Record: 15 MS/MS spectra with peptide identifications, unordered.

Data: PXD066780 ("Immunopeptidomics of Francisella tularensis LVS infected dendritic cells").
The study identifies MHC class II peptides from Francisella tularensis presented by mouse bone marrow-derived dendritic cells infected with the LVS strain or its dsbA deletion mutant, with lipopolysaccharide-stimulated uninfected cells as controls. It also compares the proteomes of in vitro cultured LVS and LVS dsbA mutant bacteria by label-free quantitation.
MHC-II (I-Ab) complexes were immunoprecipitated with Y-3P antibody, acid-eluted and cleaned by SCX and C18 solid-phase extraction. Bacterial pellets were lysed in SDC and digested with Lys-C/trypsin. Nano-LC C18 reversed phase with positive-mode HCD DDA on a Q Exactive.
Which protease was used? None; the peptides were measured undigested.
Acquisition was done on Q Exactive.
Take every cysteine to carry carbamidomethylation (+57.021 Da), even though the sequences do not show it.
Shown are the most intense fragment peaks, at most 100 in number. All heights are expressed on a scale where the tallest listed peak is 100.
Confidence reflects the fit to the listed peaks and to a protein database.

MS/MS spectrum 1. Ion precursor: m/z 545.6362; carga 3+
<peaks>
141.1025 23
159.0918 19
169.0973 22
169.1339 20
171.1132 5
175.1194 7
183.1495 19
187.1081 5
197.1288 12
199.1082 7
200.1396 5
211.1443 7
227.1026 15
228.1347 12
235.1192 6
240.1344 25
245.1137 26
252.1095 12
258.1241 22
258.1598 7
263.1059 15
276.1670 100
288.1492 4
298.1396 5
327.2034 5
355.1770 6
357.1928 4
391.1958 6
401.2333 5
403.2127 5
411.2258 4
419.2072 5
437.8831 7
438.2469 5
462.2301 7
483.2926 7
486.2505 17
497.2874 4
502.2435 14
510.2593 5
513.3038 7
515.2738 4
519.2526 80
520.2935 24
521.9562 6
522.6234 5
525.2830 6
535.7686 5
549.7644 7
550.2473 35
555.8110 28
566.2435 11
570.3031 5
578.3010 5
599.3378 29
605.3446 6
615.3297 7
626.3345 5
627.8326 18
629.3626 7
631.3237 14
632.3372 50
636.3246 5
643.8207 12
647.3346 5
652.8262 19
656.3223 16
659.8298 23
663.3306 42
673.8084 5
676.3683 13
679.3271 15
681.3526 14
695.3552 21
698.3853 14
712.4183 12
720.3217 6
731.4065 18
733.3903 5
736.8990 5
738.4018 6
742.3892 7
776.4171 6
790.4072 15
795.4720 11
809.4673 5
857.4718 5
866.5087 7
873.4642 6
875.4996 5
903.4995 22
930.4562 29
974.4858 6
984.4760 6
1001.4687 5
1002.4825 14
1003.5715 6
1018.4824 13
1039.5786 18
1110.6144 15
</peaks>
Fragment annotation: [(245.1137, "y2"), (187.1081, "y3²⁺"), (629.3626, "y5"), (1039.5786, "y9"), (520.2935, "y9²⁺"), (1110.6144, "y10"), (555.8110, "y10²⁺"), (605.3446, "y11²⁺"), (698.3853, "y12²⁺"), (521.9562, "y14³⁺"), (169.0973, "b2"), (240.1344, "b3"), (525.2830, "b5"), (227.1026, "y2-H2O"), (483.2926, "y4-H2O"), (795.4720, "y7-H2O"), (141.1025, "a2"), (497.2874, "a5"), (298.1396, "internal APE"), (355.1770, "internal PAW"), (357.1928, "internal AWV"), (411.2258, "internal PEAL"), (159.0918, "immonium W")]
Leading candidate: APAWVAPEALQKKPE, high, 99%

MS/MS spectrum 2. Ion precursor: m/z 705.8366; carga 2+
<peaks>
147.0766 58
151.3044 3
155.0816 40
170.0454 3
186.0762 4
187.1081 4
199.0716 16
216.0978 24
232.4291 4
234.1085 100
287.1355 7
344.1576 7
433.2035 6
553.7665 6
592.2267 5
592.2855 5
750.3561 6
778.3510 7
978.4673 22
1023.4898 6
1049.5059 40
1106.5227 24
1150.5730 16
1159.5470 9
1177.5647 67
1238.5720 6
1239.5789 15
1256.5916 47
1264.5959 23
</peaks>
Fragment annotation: [(147.0766, "y1"), (234.1085, "y2"), (433.2035, "y5"), (1159.5470, "y11"), (1256.5916, "y12"), (155.0816, "b2"), (778.3510, "b7"), (978.4673, "b9"), (1049.5059, "b10"), (1106.5227, "b11"), (553.7665, "b11²⁺"), (1177.5647, "b12"), (1264.5959, "b13"), (216.0978, "y2-H2O"), (287.1355, "y3-H2O"), (344.1576, "y4-H2O"), (1238.5720, "y12-H2O"), (750.3561, "a7"), (592.2855, "internal PPPYH")]
Leading candidate: GPPPYHESLAGASQ, high, 99%

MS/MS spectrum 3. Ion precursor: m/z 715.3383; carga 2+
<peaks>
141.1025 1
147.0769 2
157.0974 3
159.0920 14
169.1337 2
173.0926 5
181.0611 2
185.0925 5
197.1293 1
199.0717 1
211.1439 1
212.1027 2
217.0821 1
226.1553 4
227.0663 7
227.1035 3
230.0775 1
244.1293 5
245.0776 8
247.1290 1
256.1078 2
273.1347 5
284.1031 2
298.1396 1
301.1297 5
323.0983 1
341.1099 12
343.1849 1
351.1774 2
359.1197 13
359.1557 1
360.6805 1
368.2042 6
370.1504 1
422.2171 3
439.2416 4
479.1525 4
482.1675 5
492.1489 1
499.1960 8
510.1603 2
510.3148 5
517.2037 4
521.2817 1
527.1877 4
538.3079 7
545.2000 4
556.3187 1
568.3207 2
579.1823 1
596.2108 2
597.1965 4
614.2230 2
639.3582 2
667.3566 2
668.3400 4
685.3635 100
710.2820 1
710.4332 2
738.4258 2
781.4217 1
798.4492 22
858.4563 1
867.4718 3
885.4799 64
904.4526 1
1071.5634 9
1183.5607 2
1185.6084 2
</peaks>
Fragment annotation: [(247.1290, "y2"), (685.3635, "y6"), (343.1849, "y6²⁺"), (798.4492, "y7"), (885.4799, "y8"), (1071.5634, "y9"), (1185.6084, "y10"), (245.0776, "b2"), (359.1197, "b3"), (545.2000, "b4"), (1183.5607, "b10"), (667.3566, "y6-H2O"), (668.3400, "y6-NH3"), (781.4217, "y7-NH3"), (867.4718, "y8-H2O"), (227.0663, "b2-H2O"), (341.1099, "b3-H2O"), (527.1877, "b4-H2O"), (614.2230, "b5-H2O"), (217.0821, "a2"), (517.2037, "a4"), (211.1439, "internal LP"), (212.1027, "internal PN"), (230.0775, "internal DN"), (273.1347, "internal NW-CO"), (301.1297, "internal NW"), (368.2042, "internal PNR"), (439.2416, "internal PNRA"), (538.3079, "internal PNRAV"), (159.0920, "immonium W")]
Leading candidate: EDNWSLPNRAVE, high, 99%

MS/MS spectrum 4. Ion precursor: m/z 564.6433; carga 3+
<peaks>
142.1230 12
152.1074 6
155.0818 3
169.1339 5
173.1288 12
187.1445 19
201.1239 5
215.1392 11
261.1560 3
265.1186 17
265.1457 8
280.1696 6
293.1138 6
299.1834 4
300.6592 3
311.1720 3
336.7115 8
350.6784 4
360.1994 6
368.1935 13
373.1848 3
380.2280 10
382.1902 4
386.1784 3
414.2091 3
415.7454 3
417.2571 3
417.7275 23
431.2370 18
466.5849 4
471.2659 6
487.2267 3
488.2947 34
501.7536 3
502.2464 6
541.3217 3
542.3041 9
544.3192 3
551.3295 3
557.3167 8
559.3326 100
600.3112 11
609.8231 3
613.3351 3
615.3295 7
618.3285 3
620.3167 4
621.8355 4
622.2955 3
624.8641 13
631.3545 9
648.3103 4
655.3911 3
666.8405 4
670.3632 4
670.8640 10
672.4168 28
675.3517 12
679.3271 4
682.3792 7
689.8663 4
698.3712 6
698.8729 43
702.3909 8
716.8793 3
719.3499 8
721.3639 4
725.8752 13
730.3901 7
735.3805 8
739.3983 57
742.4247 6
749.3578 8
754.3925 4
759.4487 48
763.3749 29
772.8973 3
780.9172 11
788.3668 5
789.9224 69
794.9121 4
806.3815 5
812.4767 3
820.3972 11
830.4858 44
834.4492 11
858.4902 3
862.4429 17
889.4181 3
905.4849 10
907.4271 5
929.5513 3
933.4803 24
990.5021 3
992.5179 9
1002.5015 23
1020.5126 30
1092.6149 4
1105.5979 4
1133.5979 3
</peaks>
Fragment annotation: [(261.1560, "y2"), (417.2571, "y3"), (488.2947, "y4"), (559.3326, "y5"), (280.1696, "y5²⁺"), (672.4168, "y6"), (336.7115, "y6²⁺"), (759.4487, "y7"), (380.2280, "y7²⁺"), (830.4858, "y8"), (415.7454, "y8²⁺"), (929.5513, "y9"), (1092.6149, "y10"), (624.8641, "y11²⁺"), (682.3792, "y12²⁺"), (739.3983, "y13²⁺"), (789.9224, "y14²⁺"), (215.1392, "b2"), (600.3112, "b5"), (300.6592, "b5²⁺"), (763.3749, "b6"), (382.1902, "b6²⁺"), (862.4429, "b7"), (933.4803, "b8"), (1020.5126, "b9"), (1133.5979, "b10"), (471.2659, "y4-NH3"), (542.3041, "y5-NH3"), (655.3911, "y6-NH3"), (742.4247, "y7-NH3"), (812.4767, "y8-H2O"), (730.3901, "y13-H2O²⁺"), (780.9172, "y14-H2O²⁺"), (311.1720, "b3-H2O"), (373.1848, "b6-H2O²⁺"), (1002.5015, "b9-H2O"), (501.7536, "b9-H2O²⁺"), (502.2464, "b9-NH3²⁺"), (187.1445, "a2"), (735.3805, "a6"), (834.4492, "a7"), (905.4849, "a8"), (992.5179, "a9"), (1105.5979, "a10"), (173.1288, "internal SL-CO"), (201.1239, "internal SL"), (299.1834, "internal AAR"), (386.1784, "internal NDR"), (487.2267, "internal TNDR")]
Leading candidate: LTNDRYVASLAARNK, high, 99%

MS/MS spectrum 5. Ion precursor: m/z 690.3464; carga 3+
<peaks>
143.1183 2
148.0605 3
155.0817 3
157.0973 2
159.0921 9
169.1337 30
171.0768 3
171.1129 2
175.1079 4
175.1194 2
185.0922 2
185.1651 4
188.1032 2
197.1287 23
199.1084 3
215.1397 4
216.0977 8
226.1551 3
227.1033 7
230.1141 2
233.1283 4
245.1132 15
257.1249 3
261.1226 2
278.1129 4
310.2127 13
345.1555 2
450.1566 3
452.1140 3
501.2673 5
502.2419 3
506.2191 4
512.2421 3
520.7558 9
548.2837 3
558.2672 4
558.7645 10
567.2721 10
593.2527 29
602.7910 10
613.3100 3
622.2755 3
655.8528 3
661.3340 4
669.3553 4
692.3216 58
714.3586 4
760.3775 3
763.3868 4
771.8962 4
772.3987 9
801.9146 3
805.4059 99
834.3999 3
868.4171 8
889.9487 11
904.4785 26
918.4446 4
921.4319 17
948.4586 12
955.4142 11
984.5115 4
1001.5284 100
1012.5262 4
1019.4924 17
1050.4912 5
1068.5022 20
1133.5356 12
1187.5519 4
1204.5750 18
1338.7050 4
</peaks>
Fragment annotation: [(148.0605, "y1"), (506.2191, "y4"), (593.2527, "y5"), (692.3216, "y6"), (805.4059, "y7"), (904.4785, "y8"), (1001.5284, "y9"), (501.2673, "y9²⁺"), (921.4319, "b8"), (1068.5022, "b9"), (1050.4912, "b9-H2O"), (169.1337, "internal PV-CO"), (197.1287, "internal PV"), (278.1129, "internal YN"), (310.2127, "internal PVL")]
Leading candidate: IKETDYNGFPVLVSRDSE, fairly high, 90%

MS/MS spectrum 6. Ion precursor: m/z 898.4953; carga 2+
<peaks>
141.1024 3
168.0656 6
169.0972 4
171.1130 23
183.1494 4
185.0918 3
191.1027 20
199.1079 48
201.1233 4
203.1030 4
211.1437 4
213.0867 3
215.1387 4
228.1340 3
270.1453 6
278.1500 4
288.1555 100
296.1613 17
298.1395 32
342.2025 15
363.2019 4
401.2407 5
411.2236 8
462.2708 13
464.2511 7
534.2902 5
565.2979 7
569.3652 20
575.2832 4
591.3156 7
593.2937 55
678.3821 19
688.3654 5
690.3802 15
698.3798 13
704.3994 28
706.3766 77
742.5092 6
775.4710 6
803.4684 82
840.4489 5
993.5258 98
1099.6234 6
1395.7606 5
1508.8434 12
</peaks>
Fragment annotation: [(191.1027, "y2"), (288.1555, "y3"), (401.2407, "y4"), (698.3798, "y7"), (993.5258, "y10"), (363.2019, "b3"), (462.2708, "b4"), (591.3156, "b5"), (704.3994, "b6"), (803.4684, "b7"), (1395.7606, "b13"), (1508.8434, "b14"), (270.1453, "y3-H2O"), (775.4710, "a7"), (141.1024, "internal PA-CO"), (169.0972, "internal PA"), (171.1130, "internal PT-CO"), (183.1494, "internal IP-CO"), (199.1079, "internal PT"), (211.1437, "internal IP"), (278.1500, "internal PPT-H2O"), (296.1613, "internal PPT"), (298.1395, "internal PAE"), (342.2025, "internal VEL"), (411.2236, "internal PAEI"), (464.2511, "internal PPTPA"), (593.2937, "internal PPTPAE")]
Leading candidate: YAKVELVPPTPAEIPTA, high, 99%

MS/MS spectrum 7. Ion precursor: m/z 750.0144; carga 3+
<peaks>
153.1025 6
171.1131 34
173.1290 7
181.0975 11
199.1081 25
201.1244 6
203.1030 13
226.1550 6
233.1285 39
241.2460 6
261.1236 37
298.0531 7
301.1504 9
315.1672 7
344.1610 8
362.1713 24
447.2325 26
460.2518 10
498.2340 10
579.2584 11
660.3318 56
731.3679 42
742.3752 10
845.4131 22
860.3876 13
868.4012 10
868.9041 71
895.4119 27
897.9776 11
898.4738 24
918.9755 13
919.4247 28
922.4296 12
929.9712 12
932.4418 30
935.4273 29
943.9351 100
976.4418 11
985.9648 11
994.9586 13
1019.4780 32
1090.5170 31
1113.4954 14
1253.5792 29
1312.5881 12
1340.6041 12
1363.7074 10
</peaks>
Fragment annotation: [(203.1030, "y2"), (460.2518, "y4"), (660.3318, "y6"), (731.3679, "y7"), (845.4131, "y8"), (932.4418, "y9"), (1019.4780, "y10"), (1090.5170, "y11"), (1253.5792, "y12"), (1340.6041, "y13"), (895.4119, "y17²⁺"), (943.9351, "y18²⁺"), (261.1236, "b2"), (362.1713, "b3"), (498.2340, "b9²⁺"), (935.4273, "y18-NH3²⁺"), (344.1610, "b3-H2O"), (233.1285, "a2"), (171.1131, "internal PT-CO"), (181.0975, "internal PT-H2O"), (199.1081, "internal PT")]
Leading candidate: YPTPPSQHSYASSNAAERTPS, high, 99%

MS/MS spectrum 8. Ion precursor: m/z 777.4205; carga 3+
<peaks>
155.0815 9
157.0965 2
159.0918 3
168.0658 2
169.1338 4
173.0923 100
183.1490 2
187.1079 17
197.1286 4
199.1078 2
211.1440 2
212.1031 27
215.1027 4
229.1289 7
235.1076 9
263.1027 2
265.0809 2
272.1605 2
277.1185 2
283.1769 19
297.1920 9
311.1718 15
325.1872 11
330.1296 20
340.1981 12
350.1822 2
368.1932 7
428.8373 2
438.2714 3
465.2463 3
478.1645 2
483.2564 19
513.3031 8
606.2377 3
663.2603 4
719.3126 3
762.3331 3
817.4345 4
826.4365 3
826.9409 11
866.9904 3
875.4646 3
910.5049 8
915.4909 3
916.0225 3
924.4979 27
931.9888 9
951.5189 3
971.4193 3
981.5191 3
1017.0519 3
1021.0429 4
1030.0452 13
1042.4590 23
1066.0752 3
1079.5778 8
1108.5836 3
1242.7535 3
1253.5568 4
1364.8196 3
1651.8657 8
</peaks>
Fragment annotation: [(173.0923, "y2"), (272.1605, "y3"), (483.2564, "y6"), (215.1027, "b2"), (330.1296, "b3"), (606.2377, "b5"), (663.2603, "b6"), (762.3331, "b7"), (1651.8657, "b15"), (826.4365, "b15²⁺"), (924.4979, "b17²⁺"), (1030.0452, "b20²⁺"), (1079.5778, "b21²⁺"), (155.0815, "y2-H2O"), (311.1718, "y4-H2O"), (817.4345, "b15-H2O²⁺"), (915.4909, "b17-H2O²⁺"), (1021.0429, "b20-H2O²⁺"), (187.1079, "a2"), (157.0965, "internal GV"), (169.1338, "internal PV-CO"), (197.1286, "internal PV"), (199.1078, "internal TP"), (212.1031, "internal PGG"), (235.1076, "internal DF-CO"), (263.1027, "internal DF"), (277.1185, "internal FE"), (368.1932, "internal PGGVG")]
Leading candidate: DVDFEGVKKKAGYITPVPGGVGP, fairly high, 90%

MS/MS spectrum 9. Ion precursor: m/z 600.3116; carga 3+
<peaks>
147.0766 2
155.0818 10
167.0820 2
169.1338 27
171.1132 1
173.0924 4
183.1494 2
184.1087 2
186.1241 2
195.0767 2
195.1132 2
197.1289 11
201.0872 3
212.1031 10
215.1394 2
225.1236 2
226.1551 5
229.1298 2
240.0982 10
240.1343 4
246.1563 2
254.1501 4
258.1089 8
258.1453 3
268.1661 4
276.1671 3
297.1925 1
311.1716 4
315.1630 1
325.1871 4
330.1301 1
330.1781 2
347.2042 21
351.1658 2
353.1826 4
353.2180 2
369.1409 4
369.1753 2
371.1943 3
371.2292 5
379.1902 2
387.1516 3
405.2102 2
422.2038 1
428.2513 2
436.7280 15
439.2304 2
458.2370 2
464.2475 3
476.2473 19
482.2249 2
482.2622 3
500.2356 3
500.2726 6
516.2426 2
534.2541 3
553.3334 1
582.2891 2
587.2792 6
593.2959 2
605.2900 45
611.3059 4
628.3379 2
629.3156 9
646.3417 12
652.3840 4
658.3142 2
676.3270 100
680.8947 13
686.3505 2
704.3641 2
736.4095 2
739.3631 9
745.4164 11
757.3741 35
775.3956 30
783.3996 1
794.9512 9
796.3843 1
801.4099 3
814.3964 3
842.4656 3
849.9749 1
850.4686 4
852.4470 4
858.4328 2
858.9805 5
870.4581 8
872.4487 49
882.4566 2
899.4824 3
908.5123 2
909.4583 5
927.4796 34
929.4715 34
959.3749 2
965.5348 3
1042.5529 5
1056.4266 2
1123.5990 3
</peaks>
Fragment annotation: [(246.1563, "y2"), (347.2042, "y3"), (476.2473, "y4"), (605.2900, "y5"), (676.3270, "y6"), (775.3956, "y7"), (872.4487, "y8"), (436.7280, "y8²⁺"), (929.4715, "y9"), (1042.5529, "y10"), (258.1453, "b2"), (371.2292, "b3"), (500.2726, "b4"), (629.3156, "b5"), (315.1630, "b5²⁺"), (757.3741, "b6"), (379.1902, "b6²⁺"), (870.4581, "b7"), (927.4796, "b8"), (464.2475, "b8²⁺"), (1123.5990, "b10"), (229.1298, "y2-NH3"), (330.1781, "y3-NH3"), (458.2370, "y4-H2O"), (587.2792, "y5-H2O"), (658.3142, "y6-H2O"), (240.1343, "b2-H2O"), (353.2180, "b3-H2O"), (482.2622, "b4-H2O"), (611.3059, "b5-H2O"), (739.3631, "b6-H2O"), (852.4470, "b7-H2O"), (842.4656, "a7"), (899.4824, "a8"), (155.0818, "internal GP"), (169.1338, "internal PV-CO"), (171.1132, "internal LG"), (173.0924, "internal AE-CO"), (197.1289, "internal PV"), (201.0872, "internal AE"), (240.0982, "internal EQ-H2O"), (254.1501, "internal GPV"), (258.1089, "internal EQ"), (268.1661, "internal LGP"), (325.1871, "internal GPVA"), (330.1301, "internal AEE"), (353.1826, "internal EQL-H2O"), (369.1409, "internal EEQ-H2O"), (371.1943, "internal EQL"), (387.1516, "internal EEQ"), (500.2356, "internal LEEQ"), (516.2426, "internal EETR")]
Leading candidate: KELEEQLGPVAEETRA, high, 98%

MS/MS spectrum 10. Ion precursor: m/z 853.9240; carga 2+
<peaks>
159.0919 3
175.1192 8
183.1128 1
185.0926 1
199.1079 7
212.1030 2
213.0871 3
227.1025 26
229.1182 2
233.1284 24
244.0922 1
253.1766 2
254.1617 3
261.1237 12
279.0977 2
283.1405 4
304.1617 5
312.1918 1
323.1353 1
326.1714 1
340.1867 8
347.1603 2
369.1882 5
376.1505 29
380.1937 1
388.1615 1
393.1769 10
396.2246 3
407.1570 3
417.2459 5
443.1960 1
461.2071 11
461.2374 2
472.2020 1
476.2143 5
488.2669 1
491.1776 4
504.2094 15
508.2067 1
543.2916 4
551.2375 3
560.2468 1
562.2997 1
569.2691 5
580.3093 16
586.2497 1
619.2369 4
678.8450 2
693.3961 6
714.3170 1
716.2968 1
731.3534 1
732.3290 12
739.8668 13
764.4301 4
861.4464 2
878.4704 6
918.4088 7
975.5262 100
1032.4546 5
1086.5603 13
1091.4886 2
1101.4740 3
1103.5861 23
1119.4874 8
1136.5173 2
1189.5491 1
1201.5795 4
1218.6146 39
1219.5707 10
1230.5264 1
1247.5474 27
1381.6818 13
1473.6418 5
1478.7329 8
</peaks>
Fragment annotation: [(175.1192, "y1"), (304.1617, "y2"), (417.2459, "y3"), (580.3093, "y4"), (693.3961, "y5"), (764.4301, "y6"), (878.4704, "y7"), (975.5262, "y8"), (488.2669, "y8²⁺"), (1103.5861, "y9"), (1218.6146, "y10"), (1381.6818, "y11"), (1478.7329, "y12"), (739.8668, "y12²⁺"), (229.1182, "b2"), (326.1714, "b3"), (562.2997, "y4-H2O"), (861.4464, "y7-NH3"), (1086.5603, "y9-NH3"), (543.2916, "y9-H2O²⁺"), (1201.5795, "y10-NH3"), (731.3534, "y12-NH3²⁺"), (586.2497, "b5-H2O"), (714.3170, "b6-H2O"), (185.0926, "internal DP-CO"), (212.1030, "internal PN"), (213.0871, "internal DP"), (233.1284, "internal PY-CO"), (244.0922, "internal DQ"), (261.1237, "internal PY"), (279.0977, "internal YD"), (283.1405, "internal PNA"), (376.1505, "internal DPY"), (396.2246, "internal PNAI"), (407.1570, "internal YDQ"), (491.1776, "internal DPYD"), (504.2094, "internal PYDQ")]
Leading candidate: IDPYDQPNAIYIER, high, 99%

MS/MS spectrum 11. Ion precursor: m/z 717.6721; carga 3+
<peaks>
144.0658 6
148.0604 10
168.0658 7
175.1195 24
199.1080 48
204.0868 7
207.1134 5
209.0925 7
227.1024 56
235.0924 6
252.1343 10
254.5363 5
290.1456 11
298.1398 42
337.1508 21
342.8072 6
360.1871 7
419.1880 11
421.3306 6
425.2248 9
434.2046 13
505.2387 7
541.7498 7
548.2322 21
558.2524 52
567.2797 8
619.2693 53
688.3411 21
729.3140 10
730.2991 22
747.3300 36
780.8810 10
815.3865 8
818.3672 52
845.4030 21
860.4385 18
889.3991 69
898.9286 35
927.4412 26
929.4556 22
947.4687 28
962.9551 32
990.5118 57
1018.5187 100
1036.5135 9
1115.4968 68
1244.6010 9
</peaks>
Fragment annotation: [(175.1195, "y1"), (290.1456, "y2"), (419.1880, "y3"), (548.2322, "y4"), (619.2693, "y5"), (747.3300, "y6"), (818.3672, "y7"), (889.3991, "y8"), (1115.4968, "y10"), (558.2524, "y10²⁺"), (898.9286, "y18²⁺"), (927.4412, "y19²⁺"), (962.9551, "y20²⁺"), (227.1024, "b2"), (298.1398, "b3"), (1036.5135, "b12"), (729.3140, "y6-H2O"), (730.2991, "y6-NH3"), (209.0925, "b2-H2O"), (337.1508, "b4-H2O"), (434.2046, "b5-H2O"), (505.2387, "b6-H2O"), (860.4385, "b10-H2O"), (947.4687, "b11-H2O"), (1244.6010, "b14-H2O"), (199.1080, "a2")]
Leading candidate: EPAGPAGRAASAPEAAQAEEDR, high, 99%

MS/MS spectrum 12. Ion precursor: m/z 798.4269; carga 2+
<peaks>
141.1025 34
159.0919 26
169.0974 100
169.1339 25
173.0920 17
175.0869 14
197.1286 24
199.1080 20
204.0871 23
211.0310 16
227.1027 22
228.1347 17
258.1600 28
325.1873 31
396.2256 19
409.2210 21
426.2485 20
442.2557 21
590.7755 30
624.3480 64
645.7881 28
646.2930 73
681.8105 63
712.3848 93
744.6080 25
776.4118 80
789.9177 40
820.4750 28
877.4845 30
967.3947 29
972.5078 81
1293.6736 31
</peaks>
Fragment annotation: [(173.0920, "y2"), (426.2485, "y4"), (624.3480, "y6"), (820.4750, "y8"), (877.4845, "y9"), (442.2557, "b3"), (972.5078, "b8"), (712.3848, "b12²⁺"), (409.2210, "y4-NH3"), (1293.6736, "y12-NH3"), (258.1600, "a2"), (789.9177, "p-NH3²⁺"), (169.1339, "internal PV-CO"), (197.1286, "internal PV"), (199.1080, "internal PT"), (159.0919, "immonium W")]
Leading candidate: WVRYNGPVPTPRPG, fairly high, 90%

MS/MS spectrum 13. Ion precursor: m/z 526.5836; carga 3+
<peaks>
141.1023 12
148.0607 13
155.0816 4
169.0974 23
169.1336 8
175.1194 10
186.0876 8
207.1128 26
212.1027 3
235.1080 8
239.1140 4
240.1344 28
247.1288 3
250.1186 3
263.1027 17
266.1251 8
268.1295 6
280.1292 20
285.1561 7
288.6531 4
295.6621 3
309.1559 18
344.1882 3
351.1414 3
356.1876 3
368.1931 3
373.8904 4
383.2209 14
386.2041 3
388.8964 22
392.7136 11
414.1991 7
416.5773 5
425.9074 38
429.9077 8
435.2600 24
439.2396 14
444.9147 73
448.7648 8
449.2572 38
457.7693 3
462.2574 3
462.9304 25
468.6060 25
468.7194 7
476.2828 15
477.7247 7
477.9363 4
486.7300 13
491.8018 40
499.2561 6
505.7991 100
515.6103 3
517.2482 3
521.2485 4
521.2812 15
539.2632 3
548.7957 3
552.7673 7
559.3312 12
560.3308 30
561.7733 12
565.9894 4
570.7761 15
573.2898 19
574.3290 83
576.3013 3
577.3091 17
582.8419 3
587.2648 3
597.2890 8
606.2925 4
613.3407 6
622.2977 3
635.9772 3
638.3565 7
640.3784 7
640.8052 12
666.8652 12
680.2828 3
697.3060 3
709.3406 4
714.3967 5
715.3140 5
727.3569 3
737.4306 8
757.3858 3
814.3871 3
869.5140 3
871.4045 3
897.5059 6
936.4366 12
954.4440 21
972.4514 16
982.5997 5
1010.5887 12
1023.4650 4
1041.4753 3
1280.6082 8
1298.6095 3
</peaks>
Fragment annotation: [(280.1292, "y2"), (606.2925, "y6"), (386.2041, "b3"), (727.3569, "b6"), (814.3871, "b7"), (871.4045, "b8"), (972.4514, "b9"), (486.7300, "b9²⁺"), (570.7761, "b11²⁺"), (1298.6095, "b13"), (263.1027, "y2-NH3"), (240.1344, "b2-H2O"), (368.1931, "b3-H2O"), (709.3406, "b6-H2O"), (954.4440, "b9-H2O"), (477.7247, "b9-H2O²⁺"), (561.7733, "b11-H2O²⁺"), (597.2890, "b12-H2O²⁺"), (1280.6082, "b13-H2O"), (640.8052, "b13-H2O²⁺")]
Leading candidate: EKQGFHSGTPAASFN, high, 99%

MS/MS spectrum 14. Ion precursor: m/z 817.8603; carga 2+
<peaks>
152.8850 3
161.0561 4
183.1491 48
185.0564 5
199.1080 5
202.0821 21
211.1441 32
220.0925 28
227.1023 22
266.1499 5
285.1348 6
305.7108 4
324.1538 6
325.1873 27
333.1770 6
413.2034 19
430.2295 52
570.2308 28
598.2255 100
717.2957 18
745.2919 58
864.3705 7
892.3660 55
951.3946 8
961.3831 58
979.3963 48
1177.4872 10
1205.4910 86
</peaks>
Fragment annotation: [(220.0925, "y2"), (333.1770, "y3"), (430.2295, "y4"), (598.2255, "b5"), (745.2919, "b6"), (892.3660, "b7"), (979.3963, "b8"), (1205.4910, "b10"), (202.0821, "y2-H2O"), (413.2034, "y4-NH3"), (961.3831, "b8-H2O"), (570.2308, "a5"), (717.2957, "a6"), (864.3705, "a7"), (951.3946, "a8"), (1177.4872, "a10"), (183.1491, "internal PL-CO"), (199.1080, "internal PE-CO"), (211.1441, "internal PL"), (227.1023, "internal PE"), (285.1348, "internal HF"), (324.1538, "internal PEP"), (325.1873, "internal PLN")]
Leading candidate: (pyro)-QDAYHFFSPEPLNS, high, 99%

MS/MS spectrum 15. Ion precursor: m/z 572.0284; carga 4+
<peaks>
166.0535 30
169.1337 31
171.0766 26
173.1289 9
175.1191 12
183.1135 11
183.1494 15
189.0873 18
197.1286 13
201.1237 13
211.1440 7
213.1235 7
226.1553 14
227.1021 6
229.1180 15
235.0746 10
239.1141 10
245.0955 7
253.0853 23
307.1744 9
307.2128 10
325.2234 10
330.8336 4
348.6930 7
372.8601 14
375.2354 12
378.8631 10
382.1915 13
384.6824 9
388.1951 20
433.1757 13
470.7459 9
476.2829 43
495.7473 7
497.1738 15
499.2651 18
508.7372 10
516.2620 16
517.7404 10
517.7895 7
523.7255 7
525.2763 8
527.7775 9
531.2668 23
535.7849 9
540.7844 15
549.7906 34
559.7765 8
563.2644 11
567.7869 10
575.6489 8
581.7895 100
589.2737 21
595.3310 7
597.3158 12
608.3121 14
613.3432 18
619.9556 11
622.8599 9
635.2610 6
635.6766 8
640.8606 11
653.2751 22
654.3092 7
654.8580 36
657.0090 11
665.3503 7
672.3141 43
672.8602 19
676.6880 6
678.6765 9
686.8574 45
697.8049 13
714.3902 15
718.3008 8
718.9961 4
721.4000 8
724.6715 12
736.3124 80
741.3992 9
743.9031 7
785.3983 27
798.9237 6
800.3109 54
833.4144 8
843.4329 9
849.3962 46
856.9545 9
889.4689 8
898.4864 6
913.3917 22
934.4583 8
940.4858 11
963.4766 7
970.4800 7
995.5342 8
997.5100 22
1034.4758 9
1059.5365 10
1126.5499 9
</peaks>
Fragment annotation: [(175.1191, "y1"), (375.2354, "y3"), (476.2829, "y4"), (613.3432, "y5"), (307.1744, "y5²⁺"), (714.3902, "y6"), (843.4329, "y7"), (940.4858, "y8"), (470.7459, "y8²⁺"), (997.5100, "y9"), (1126.5499, "y10"), (724.6715, "y18³⁺"), (229.1180, "b2"), (595.3310, "y5-H2O"), (348.6930, "y6-H2O²⁺"), (201.1237, "a2")]
Leading candidate: LDTVCRHNYEGPETHTSLR, fairly high, 90%